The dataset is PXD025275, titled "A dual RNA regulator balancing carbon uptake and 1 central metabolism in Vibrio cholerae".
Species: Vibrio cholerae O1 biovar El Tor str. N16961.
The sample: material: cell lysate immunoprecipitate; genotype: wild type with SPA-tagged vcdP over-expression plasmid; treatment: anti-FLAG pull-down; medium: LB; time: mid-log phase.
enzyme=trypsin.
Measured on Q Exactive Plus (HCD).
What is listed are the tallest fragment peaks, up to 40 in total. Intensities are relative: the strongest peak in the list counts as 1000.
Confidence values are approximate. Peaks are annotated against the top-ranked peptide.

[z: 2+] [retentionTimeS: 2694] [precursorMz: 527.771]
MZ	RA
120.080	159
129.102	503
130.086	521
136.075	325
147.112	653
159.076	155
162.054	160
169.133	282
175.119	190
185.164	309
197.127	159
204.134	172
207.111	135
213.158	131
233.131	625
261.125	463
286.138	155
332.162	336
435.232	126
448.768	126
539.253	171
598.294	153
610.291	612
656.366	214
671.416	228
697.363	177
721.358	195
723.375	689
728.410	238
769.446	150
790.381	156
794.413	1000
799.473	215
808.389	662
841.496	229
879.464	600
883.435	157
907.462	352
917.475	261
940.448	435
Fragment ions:
* 175.119 = y1 +R
* 539.253 = y4 +NYS
* 610.291 = y5 +A
* 723.375 = y6 +I
* 794.413 = y7 +A
* 261.125 = b2 +M(ox)L
* 332.162 = b3 +A
* 197.127 = b2-64
* 233.131 = a2
* 136.075 = Y immonium
Proposed sequence: M(ox)LAIANYSR (99%)
PTMs: oxidation on M1 | Monoisotopic mass: 1053.5277 Da | Intensity explained: 36% | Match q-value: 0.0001 | Measured neutral mass: 1053.527 Da | Stretches of unproven order: M1-L2, N6-S8